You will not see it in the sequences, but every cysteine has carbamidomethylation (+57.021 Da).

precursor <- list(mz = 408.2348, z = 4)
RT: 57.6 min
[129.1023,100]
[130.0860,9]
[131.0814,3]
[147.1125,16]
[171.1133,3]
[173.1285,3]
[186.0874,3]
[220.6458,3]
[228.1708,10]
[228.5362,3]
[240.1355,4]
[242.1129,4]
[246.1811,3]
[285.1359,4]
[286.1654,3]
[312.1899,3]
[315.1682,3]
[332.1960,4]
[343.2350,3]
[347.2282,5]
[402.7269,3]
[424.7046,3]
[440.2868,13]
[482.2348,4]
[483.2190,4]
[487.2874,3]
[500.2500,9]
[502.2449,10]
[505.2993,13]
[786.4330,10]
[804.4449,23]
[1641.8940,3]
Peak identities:
y(1) +K	147.1125
y(2) +V	246.1811
y(3) +T	347.2282
y(5) +GT	505.2993
y(8) +PTT	804.4449
y(8)++	402.7269
b(3) +KEG	315.1682
b(5) +QG	500.2500
y(1)-H2O	129.1023
y(1)-NH3	130.0860
y(2)-H2O	228.1708
y(5)-H2O	487.2874
y(8)-H2O	786.4330
b(2)-H2O	240.1355
b(5)-H2O	482.2348
b(5)-NH3	483.2190
b(5)-NH3++	242.1129
Proposed sequence: KEGQGVVKPTTGTTVK (prob. 90%)
Modified residues: none
Elemental formula: C70H124N20O24
Intensity explained: 77%
Source protein: peptidylprolyl isomerase (fkb-6, O45418)
Taxon: Caenorhabditis elegans
Order not fixed by the main ion series: K1-G3, Q4-G5, V6-K8, P9-T11, G12-T13

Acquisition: Source organism: Caenorhabditis elegans. Sample conditions: material: whole animals, neuronal proteins labelled by TurboID; genotype: pan-neuronal pkc-1(A160E) gain of function; pan-neuronal TurboID; time: young adult; extract: streptavidin-enriched proteins, total peptides. Protease: trypsin. Acquisition details: instrument Q Exactive HF, fragmentation HCD.